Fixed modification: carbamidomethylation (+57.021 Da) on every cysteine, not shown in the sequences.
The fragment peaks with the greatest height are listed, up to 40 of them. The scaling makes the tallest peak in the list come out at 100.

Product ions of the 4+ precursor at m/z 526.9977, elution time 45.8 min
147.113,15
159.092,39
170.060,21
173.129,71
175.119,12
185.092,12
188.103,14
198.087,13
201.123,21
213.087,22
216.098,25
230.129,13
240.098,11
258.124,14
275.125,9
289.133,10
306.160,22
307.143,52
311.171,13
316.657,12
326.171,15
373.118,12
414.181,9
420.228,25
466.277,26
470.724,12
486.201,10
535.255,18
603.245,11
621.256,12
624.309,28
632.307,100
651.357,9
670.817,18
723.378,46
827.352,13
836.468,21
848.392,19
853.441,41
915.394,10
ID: WATNPHHLVEQCPDICK, 90%
PTMs: only the fixed ones
Share of listed intensity explained: 42%
Bond coverage: 6 of 16
Protein match: Synaptophysin like 1 (SYPL1, E6ZFJ4)
Protein positions: 165-181
Neutral mass: 2103.962 Da
Residues whose order the peaks leave open: W1-A2, T3-C12
Peaks accounted for: 147.11 y1; 307.14 y2; 420.23 y3; 535.26 y4; 632.31 y5; 316.66 y5(2+); 258.12 b2; 289.13 y2-H2O; 827.35 b7-NH3; 414.18 b7-NH3(2+); 470.72 b8-NH3(2+); 230.13 a2; 326.17 internal PDI; 373.12 internal CPD; 486.20 internal CPDI; 159.09 immonium W

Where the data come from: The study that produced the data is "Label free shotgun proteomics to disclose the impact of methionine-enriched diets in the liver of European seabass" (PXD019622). This one is from Dicentrarchus labrax. Sample conditions: material: liver; time: 85 days of feeding. Protease: trypsin. Data were collected on Q Exactive.